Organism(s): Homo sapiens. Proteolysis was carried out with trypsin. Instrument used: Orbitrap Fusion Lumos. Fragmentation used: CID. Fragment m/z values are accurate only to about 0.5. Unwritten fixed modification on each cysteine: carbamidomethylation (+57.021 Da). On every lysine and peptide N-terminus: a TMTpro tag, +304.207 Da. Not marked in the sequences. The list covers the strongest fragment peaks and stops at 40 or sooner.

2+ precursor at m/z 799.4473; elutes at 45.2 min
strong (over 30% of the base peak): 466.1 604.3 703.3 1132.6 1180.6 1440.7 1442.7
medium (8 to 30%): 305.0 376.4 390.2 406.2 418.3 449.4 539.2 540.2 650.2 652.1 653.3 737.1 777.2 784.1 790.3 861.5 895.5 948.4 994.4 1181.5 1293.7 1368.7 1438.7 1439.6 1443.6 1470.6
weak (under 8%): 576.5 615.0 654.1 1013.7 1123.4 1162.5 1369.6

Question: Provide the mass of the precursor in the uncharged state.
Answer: From (m/z − 1.00728) × 2 we get 1596.880 Da.

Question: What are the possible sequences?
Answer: LGEVTGSPSPPPR, confident

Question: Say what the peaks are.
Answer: 390.2 a1; 418.3 b1; 466.1 y4; 576.5 a3; 604.3 b3; 650.2 y6; 703.3 b4; 737.1 y7; 790.3 p-H2O^2+; 861.5 b6; 895.5 y9; 948.4 b7; 994.4 y10; 1123.4 y11; 1132.6 b9; 1162.5 y12-H2O; 1180.6 y12; 1181.5 y12 isotope

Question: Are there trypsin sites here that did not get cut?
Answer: No, none.

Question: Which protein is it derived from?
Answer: Isoform 3 of Sorbin and SH3 domain-containing protein 2 (SORBS2, O94875-3), residues 252 to 264; it is shared, with other genes numbering 2.